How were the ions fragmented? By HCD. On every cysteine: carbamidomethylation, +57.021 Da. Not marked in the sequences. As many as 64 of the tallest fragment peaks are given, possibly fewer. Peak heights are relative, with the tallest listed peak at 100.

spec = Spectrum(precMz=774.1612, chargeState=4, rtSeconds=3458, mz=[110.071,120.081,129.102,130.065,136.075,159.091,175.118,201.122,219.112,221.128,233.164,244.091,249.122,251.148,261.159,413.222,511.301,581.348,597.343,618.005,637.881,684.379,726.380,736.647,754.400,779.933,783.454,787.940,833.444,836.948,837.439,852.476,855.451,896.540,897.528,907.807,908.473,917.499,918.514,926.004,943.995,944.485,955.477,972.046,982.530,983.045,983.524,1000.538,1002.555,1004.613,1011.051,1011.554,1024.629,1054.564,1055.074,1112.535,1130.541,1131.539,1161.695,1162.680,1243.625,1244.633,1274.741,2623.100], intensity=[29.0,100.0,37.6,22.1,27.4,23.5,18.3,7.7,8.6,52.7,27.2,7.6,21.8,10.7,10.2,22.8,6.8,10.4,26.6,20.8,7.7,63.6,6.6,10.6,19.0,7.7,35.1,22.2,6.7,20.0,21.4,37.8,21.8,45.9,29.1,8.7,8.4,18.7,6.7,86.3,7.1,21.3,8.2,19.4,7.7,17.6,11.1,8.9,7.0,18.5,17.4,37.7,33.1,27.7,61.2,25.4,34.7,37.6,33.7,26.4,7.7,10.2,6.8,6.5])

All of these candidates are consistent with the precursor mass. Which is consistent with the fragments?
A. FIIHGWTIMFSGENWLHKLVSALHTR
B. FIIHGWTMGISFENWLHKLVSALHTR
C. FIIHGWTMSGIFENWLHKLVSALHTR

Choice C (FIIHGWTMSGIFENWLHKLVSALHTR). The b and y ion matches total 16 for A, 19 for B and 22 for C.

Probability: 99%
Fragment ions:
ion	m/z
imm H	110.07
imm F	120.08
imm W	159.09
y1	175.12
a2	233.16
internal-EN	244.09
internal-IH	251.15
b2	261.16
y3	413.22
b4	511.30
y10 2+	581.35
y5	597.34
y11 2+	637.88
y6	684.38
b6	754.40
y7	783.45
y13 2+	787.94
b7-H2O	837.44
y14 2+	852.48
b7	855.45
y8	896.54
y15-NH3 2+	917.50
y15 2+	926.00
y16 2+	982.53
y17-NH3 2+	1002.56
y17 2+	1011.05
y17 2+ iso1	1011.55
y9	1024.63
y18 2+	1054.56
y18 2+ iso1	1055.07
b10-H2O	1112.54
b10	1130.54
b10 iso1	1131.54
y10	1161.70
b11	1243.63
b11 iso1	1244.63